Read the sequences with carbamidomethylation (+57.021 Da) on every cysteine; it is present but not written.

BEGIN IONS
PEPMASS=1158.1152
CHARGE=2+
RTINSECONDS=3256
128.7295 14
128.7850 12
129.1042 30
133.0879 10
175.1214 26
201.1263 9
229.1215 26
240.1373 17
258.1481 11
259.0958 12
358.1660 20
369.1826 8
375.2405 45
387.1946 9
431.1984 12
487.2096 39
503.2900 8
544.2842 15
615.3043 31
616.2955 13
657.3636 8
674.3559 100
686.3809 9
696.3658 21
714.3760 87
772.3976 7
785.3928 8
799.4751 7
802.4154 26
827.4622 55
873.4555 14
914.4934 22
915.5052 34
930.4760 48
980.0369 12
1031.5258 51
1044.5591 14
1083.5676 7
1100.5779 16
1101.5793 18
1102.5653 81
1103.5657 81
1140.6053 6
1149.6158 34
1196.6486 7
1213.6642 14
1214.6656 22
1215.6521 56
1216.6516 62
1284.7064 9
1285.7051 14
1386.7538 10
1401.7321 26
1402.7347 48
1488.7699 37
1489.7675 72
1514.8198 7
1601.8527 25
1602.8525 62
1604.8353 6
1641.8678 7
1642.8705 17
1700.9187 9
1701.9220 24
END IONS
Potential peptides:
1) VEEEKVLSWLATGAQPSDTVR - 0.99
Modified residues: none
Formula: C101H163N27O35
Intensity explained: 68%
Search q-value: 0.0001
From protein: Small ribosomal subunit protein bS16 (rpsP, A0A2R8A0L3)
Location: 51-71
Organism: Carnobacterium divergens
Precursor neutral mass: 2314.216 Da
Identified fragments: y6 674.3559 | b6 714.3760 | y11 iso1 1103.5657 | y11 1102.5653 | y12 iso1 1216.6516 | y12 1215.6521 | b7 827.4622 | y10 1031.5258 | y9 930.4760 | y3 375.2405 | b4 487.2096 | y14 1488.7699 | b5 615.3043 | y1 175.1214 | y13 1401.7321 | y7 802.4154 | b2 229.1215 | y15 1601.8527 | b8 914.4934 | b6-H2O 696.3658 | b3 358.1660 | b9 iso1 1101.5793 | internal-EK-H2O 240.1373 | b9 1100.5779 | y8 873.4555 | b10 1213.6642 | internal-EE 259.0958 | internal-EK 258.1481 | internal-EEK 387.1946 | b11 1284.7064 | a2 201.1263 | a6 686.3809 | y16 1700.9187 | internal-EEK-H2O 369.1826 | y7-NH3 785.3928 | b15 1641.8678

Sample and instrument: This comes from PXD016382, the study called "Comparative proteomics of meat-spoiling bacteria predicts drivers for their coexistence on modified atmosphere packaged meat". Recorded for this sample: material: bacterial cells; medium: meat simulation medium; time: exponential growth phase. The proteins were cleaved with trypsin. How were the spectra acquired? On Q Exactive HF-X, using HCD.